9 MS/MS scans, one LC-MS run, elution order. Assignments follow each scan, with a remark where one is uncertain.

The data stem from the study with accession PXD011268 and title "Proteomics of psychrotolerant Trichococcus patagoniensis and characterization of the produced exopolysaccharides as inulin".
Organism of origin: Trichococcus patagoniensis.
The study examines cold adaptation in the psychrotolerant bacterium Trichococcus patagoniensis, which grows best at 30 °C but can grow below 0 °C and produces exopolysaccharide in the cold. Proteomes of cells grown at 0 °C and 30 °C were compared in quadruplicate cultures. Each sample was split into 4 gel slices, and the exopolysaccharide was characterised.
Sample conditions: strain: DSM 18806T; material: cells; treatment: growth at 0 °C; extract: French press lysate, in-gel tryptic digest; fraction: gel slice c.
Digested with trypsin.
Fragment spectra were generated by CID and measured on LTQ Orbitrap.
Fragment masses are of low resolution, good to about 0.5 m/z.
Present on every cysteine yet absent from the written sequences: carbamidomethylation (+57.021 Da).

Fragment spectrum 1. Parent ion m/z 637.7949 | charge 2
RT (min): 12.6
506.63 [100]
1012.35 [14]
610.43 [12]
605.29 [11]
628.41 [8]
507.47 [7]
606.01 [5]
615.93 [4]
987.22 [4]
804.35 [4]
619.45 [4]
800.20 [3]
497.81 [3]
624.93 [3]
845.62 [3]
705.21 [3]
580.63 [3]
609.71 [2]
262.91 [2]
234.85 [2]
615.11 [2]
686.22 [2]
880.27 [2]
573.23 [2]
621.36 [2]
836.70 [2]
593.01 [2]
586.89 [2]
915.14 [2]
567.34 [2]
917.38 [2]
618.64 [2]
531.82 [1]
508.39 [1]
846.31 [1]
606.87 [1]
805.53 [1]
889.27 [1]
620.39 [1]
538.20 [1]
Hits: {"YVPDGGPAGGDGGR": "90%"}
Theoretical neutral mass: 1273.5687 Da
Annotation:
800.20 y10+
1012.35 y12+
506.63 y12++
262.91 b2+
497.81 y12-H2O++

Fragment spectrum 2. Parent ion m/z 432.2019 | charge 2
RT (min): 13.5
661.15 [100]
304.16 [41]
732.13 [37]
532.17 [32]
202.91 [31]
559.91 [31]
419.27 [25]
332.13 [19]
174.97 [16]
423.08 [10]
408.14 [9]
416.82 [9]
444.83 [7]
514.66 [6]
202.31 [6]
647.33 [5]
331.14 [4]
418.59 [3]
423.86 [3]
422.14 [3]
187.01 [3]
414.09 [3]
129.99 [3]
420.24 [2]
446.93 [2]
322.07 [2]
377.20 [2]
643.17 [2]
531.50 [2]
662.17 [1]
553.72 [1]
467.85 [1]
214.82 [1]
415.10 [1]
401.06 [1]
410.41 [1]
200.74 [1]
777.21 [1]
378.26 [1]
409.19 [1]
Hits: {"MAEIDER": "99%"}
Theoretical neutral mass: 862.3855 Da
Annotation:
304.16 y2+
419.27 y3+
532.17 y4+
661.15 y5+
331.14 y5++
732.13 y6+
202.91 b2+
332.13 b3+
444.83 b4+
559.91 b5+
174.97 y1+ or a2+
423.08 p-H2O++
420.24 y3+ isotope
662.17 y5+ isotope

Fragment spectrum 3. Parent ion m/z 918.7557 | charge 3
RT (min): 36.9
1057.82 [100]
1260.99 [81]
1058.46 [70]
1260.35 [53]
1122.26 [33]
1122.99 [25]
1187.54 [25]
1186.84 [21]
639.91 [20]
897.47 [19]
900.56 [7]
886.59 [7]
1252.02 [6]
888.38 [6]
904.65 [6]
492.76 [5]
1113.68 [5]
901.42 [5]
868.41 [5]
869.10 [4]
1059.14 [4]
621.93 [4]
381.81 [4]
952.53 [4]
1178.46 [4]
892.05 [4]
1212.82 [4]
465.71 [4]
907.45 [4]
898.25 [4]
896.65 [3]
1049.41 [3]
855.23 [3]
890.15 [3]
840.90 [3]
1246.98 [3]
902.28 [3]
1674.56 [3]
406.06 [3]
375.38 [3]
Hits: {"SM[+15.9949]FEEPNQTMAEQIAYYEAKETK": "90%"}
Theoretical neutral mass: 2753.2200 Da
Annotation:
868.41 y7+
1674.56 y14+
888.38 y15++
952.53 y16++
1057.82 y18++
1122.26 y19++
1187.54 y20++
1260.99 y21++
381.81 b3+
639.91 b5+
621.93 b5-H2O+

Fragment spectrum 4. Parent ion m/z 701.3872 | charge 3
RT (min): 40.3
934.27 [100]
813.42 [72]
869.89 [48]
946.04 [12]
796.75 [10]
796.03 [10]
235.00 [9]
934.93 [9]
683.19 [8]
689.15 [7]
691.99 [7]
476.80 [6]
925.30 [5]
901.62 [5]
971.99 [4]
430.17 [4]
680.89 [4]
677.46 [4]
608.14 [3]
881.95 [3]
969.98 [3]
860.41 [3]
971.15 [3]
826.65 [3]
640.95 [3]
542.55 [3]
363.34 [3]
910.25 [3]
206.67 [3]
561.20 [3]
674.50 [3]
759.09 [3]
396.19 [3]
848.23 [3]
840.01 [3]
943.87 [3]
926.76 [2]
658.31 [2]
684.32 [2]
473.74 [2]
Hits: {"AYELPVDEIQLNSIKEIK": "60%"}
Annotation:
813.42 y14++
869.89 y15++
934.27 y16++
235.00 b2+

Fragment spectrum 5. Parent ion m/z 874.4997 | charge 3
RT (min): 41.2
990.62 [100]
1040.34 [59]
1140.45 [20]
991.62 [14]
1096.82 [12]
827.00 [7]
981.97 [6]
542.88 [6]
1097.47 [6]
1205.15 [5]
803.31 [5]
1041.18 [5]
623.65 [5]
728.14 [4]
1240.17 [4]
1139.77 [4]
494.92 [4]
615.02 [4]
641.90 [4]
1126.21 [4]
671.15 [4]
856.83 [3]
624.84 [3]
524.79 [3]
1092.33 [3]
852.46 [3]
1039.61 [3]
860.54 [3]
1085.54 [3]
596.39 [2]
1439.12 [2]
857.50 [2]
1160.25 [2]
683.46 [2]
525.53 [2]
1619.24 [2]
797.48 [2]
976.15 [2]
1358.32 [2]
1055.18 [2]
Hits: {"AAAESIVPNTTGAAKAIGDVLPELKGK": "90%"}
Theoretical neutral mass: 2620.4436 Da
Annotation:
671.15 y6+
990.62 y20++
1040.34 y21++
1096.82 y22++
1140.45 y23++
1240.17 y25++
827.00 y25+++
542.88 b6+
641.90 b7+
1055.18 b11+

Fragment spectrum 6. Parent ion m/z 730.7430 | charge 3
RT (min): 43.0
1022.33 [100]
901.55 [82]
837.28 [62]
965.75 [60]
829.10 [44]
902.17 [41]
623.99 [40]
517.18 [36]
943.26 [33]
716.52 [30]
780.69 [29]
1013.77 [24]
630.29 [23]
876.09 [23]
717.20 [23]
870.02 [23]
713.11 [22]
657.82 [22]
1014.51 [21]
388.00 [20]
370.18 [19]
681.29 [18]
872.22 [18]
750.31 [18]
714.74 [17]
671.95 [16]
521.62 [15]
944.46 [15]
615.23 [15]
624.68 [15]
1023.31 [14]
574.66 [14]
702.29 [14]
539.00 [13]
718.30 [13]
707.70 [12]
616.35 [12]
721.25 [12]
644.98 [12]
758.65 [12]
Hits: {"APEHLTAVSELVNAQLEQIK": "90%"}
Theoretical neutral mass: 2189.1692 Da
Annotation:
388.00 y3+
517.18 y4+
630.29 y5+
829.10 y7+
943.26 y8+
521.62 y9++
574.66 b11++
623.99 b12++
681.29 b13++
716.52 b14++
780.69 b15++
837.28 b16++
901.55 b17++
965.75 b18++
1022.33 b19++
615.23 b12-H2O++
707.70 b14-H2O++
944.46 y8+ isotope

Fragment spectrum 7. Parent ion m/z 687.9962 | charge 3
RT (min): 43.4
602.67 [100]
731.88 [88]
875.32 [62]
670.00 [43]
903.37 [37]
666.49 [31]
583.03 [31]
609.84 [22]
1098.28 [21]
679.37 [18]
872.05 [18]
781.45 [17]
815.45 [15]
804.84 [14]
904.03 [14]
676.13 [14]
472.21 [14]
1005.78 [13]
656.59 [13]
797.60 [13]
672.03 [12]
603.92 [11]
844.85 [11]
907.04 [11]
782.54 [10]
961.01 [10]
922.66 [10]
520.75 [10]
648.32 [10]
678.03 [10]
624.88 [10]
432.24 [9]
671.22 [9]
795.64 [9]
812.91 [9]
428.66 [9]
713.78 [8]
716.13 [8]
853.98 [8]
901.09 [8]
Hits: {"FFASGM[+15.9949]ADALATCAEALATK": "60%"}
Annotation:
432.24 y4+
716.13 b14++

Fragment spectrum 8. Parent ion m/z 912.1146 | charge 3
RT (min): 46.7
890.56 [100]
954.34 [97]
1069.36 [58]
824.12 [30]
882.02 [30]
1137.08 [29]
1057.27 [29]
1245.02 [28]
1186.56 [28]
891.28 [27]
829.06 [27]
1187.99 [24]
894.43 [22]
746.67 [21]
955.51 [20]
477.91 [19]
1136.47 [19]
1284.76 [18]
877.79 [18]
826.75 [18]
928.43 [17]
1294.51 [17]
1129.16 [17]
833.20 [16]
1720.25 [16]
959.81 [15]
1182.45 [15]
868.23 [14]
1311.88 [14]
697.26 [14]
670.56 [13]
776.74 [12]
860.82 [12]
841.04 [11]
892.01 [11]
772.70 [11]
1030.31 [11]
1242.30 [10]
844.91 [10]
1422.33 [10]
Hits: {"YDEFGTHFPEVETLDPEAIGAAVVK": "60%"}
Annotation:
954.34 y10+
477.91 y10++
1069.36 y11+
1182.45 y12+
890.56 b15++
1245.02 b23++
824.12 b14-H2O++
882.02 b15-H2O++
1186.56 b22-H2O++
776.74 b13++ or y22+++
1294.51 b24++ or a11+
955.51 y10+ isotope

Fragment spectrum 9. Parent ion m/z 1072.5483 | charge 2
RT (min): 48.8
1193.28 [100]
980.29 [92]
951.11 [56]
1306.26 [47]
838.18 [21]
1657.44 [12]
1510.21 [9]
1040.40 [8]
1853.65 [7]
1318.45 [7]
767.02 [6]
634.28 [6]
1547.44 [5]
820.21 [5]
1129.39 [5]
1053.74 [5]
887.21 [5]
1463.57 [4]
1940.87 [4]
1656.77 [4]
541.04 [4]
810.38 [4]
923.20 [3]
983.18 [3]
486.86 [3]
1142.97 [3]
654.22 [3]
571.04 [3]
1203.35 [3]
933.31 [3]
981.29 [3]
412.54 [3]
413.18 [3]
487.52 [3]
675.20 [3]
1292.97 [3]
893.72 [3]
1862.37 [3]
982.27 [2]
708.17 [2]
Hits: {"ALPWEQILPM[+15.9949]DAEFPVSGK": "90%"}
Theoretical neutral mass: 2143.0660 Da
Annotation:
486.86 y5+
634.28 y6+
1193.28 y11+
1306.26 y12+
1547.44 y14+
980.29 y17++
838.18 b7+
951.11 b8+
1657.44 b14+
1853.65 b16+
1940.87 b17+
708.17 b6-NH3+
820.21 b7-H2O+
933.31 b8-H2O+
923.20 a8+